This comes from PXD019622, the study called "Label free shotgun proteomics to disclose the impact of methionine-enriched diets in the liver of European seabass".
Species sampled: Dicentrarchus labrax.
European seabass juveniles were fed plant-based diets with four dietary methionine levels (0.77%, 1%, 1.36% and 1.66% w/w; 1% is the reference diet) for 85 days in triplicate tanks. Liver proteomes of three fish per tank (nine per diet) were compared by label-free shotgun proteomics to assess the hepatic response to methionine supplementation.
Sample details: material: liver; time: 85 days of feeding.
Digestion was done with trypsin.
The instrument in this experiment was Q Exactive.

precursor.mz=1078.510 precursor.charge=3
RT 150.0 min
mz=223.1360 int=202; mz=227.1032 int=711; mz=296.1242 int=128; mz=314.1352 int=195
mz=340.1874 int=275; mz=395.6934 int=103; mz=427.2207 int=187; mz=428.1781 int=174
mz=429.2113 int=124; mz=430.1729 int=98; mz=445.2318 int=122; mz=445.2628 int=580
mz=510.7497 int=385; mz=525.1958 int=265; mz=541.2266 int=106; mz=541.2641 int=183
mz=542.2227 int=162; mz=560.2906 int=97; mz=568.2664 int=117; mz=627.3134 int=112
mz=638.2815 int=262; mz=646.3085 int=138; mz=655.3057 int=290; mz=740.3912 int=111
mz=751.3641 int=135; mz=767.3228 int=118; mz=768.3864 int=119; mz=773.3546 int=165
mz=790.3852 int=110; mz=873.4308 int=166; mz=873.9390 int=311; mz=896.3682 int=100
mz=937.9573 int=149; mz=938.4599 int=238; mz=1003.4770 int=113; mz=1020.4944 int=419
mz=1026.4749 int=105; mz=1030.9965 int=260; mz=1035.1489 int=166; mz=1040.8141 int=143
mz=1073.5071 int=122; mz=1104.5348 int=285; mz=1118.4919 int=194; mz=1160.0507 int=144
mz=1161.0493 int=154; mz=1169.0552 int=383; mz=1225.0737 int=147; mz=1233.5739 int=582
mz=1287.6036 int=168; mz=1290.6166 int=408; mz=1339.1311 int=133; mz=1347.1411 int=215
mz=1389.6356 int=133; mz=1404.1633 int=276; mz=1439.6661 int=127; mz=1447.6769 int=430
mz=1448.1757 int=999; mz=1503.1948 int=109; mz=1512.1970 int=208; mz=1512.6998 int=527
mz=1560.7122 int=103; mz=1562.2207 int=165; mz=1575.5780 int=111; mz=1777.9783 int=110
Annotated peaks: 1448.18 y24^2+i; 227.10 int(PE); 1233.57 y20^2; 445.26 y3; 1512.70 y25^2+i; 1447.68 y24^2; 1020.49 y8; 510.75 y8^2; 1169.06 y19^2; 873.94 y15^2+i; 655.31 b6; 1104.53 y18^2; 1404.16 y23^2; 340.19 b3; 638.28 b6-NH3; 1031.00 y17^2; 938.46 y16^2+i; 1347.14 y22^2; 1512.20 y25^2; 223.14 y3^2; 314.14 int(PES); 1118.49 y9-NH3; 427.22 b4; 541.26 b5; 428.18 int(PESN); 873.43 y15^2; 773.35 y6-NH3; 542.22 int(PESNN); 937.96 y16^2; 1225.07 y20-NH3^2; 1160.05 y19-H2O^2; 1040.81 y26^3; 646.31 y11^2; 751.36 b7-NH3; 296.12 int(PES-H2O); 429.21 int(SNNL); 445.23 y7^2; 768.39 b7; 568.27 y9^2; 1003.48 y8-NH3; 627.31 a6; 740.39 a7; 790.39 y6; 1503.19 y25-H2O^2; 1026.47 b9; 1560.71 y26^2; 395.69 y6^2; 430.17 int(WEN); 560.29 y4
Proposed sequence: LPESNNLEEFWENLLNGVDMVTEDNRR, 99%
PTMs: none
Calculated monoisotopic mass: 3232.5095 Da
Share of listed intensity explained: 83%
Backbone bonds with an ion: 19 of 26
Measured neutral mass: 3232.508 Da
Order taken from the database: N13-N16, G17-V18, T22-E23, N25-R27